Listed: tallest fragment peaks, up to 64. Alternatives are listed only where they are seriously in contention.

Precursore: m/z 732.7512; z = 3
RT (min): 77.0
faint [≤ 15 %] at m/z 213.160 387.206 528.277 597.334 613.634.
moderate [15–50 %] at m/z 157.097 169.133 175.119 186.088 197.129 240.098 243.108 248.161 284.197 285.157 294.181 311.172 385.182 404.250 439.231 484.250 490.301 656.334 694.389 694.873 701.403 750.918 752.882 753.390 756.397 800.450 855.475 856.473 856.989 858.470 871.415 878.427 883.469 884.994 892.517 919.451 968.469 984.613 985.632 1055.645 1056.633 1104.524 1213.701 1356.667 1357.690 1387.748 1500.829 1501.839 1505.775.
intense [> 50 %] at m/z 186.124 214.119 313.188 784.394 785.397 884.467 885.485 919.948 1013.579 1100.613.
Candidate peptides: {"VGQQAIVLC[+71.0371]ISPSKPNPVFK": 0.90}
Formula: C100H166N26O27S; Monoisotopic mass: 2195.2136 Da; Precursor mass error: +8.2 ppm; Matched intensity: 35%; Bond coverage: 14 of 19; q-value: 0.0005
Matched peaks: b(2) (157.097) | y(3)^2 (197.129) | internal AIV (284.197) | b(3) (285.157) | y(2) (294.181) | internal NPV (311.172) | internal QAI (313.188) | internal GQQA (385.182) | internal VLC[+71.0371] (387.206) | b(5) (484.250) | y(4) (490.301) | b(6) (597.334) | y(6) (701.403) | y(13)^2 (750.918) | y(14)^2 (800.450) | y(15)^2 (856.989) | y(16)^2 (892.517) | y(9) (1013.579) | y(10) (1100.613) | y(11) (1213.701) | y(12) (1387.748) | y(13) (1500.829) | y(13) M+1 (1501.839)

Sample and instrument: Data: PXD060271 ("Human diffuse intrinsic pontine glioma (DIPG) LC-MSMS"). Sampled organism(s): Homo sapiens. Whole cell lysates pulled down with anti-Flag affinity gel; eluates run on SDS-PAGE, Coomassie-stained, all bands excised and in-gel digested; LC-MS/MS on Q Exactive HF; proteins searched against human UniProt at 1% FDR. Sample details: material: cells; extract: anti-Flag immunoprecipitation. Proteins were digested with trypsin. Mass spectrometer Q Exactive HF, fragmentation HCD.